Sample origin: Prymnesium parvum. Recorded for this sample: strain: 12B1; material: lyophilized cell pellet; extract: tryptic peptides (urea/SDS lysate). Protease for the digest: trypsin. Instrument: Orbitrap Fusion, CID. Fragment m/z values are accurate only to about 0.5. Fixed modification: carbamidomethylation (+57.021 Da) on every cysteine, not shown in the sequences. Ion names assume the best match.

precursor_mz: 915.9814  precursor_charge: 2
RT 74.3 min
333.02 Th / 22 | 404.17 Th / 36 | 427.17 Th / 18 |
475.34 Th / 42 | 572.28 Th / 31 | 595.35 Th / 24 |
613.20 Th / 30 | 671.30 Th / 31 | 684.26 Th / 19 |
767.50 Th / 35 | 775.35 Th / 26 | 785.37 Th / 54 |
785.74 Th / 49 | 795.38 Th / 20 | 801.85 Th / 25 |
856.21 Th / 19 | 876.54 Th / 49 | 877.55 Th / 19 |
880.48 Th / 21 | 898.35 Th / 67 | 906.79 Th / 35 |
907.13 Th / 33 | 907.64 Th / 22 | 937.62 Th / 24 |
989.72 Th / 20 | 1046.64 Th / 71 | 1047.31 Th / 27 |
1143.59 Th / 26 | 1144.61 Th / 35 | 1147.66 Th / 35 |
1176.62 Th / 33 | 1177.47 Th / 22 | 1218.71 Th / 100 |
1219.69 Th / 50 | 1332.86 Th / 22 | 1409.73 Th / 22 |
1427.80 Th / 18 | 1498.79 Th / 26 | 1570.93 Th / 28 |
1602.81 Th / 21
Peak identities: 404.17 = y4, 475.34 = y5 +A, 775.35 = y8 +QTA, 876.54 = y9 +T, 989.72 = y10 +L, 1046.64 = y11 +G, 1147.66 = y12 +T, 1218.71 = y13 +A, 880.48 = y18^2, 613.20 = b6, 684.26 = b7 +A, 785.37 = b8 +T, 1427.80 = b15, 1498.79 = b16 +A, 595.35 = b6-H2O, 767.50 = b8-H2O, 937.62 = b10-H2O, 1409.73 = b15-H2O, 906.79 = precursor-H2O^2, 877.55 = y9 iso1, 1219.69 = y13 iso1
Likeliest peptide: AAQQTIATGLTQTAAAASR
Conf.: 99%
Other possibilities: nothing close
PTMs: none
Theoretical neutral mass: 1829.9595 Da
Error: -6.2 ppm
Matched intensity: 58%
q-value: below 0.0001
Source protein: RRM domain-containing protein (AB1Y20_021630, A0AB34JIT6)
Protein's organism: Prymnesium parvum
Residues whose order the peaks leave open: A2-I6, Q12-A14, A17-R19